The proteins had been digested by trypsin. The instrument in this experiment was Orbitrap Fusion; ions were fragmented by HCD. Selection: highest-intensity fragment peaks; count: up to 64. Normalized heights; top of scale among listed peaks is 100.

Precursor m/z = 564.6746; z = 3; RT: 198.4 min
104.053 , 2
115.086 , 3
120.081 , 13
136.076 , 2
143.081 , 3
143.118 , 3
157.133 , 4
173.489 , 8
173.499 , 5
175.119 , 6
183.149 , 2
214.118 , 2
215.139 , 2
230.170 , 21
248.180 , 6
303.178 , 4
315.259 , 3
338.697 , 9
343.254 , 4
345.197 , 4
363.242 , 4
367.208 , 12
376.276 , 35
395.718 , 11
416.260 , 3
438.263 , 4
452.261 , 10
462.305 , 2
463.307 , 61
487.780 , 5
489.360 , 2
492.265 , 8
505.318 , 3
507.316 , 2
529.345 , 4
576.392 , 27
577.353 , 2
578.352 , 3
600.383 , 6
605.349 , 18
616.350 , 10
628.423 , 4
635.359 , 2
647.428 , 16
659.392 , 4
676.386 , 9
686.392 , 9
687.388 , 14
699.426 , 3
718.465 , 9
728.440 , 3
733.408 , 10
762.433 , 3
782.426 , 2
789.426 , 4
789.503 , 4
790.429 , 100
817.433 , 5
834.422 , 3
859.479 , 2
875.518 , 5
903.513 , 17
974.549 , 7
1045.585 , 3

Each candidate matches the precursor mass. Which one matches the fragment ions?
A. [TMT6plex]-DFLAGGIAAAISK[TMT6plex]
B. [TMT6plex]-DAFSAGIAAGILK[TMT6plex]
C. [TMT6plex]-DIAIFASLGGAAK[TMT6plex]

A = [TMT6plex]-DFLAGGIAAAISK[TMT6plex]. Matched b and y ions per candidate: 15 for A, 3 for B and 2 for C.

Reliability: 99%
Peak assignments:
| m/z | ion |
|---|---|
| 115.086 | AA-CO internal |
| 120.081 | immonium F |
| 143.081 | AA internal |
| 214.118 | AAA internal |
| 230.170 | intact tag |
| 345.197 | b1 |
| 376.276 | y1 |
| 463.307 | y2 |
| 492.265 | b2 |
| 576.392 | y3 |
| 577.353 | a3 |
| 605.349 | b3 |
| 647.428 | y4 |
| 676.386 | b4 |
| 718.465 | y5 |
| 733.408 | b5 |
| 762.433 | a6 |
| 789.503 | y6 |
| 790.429 | b6 |
| 875.518 | a7 |
| 903.513 | b7 |
| 974.549 | b8 |
| 1045.585 | b9 |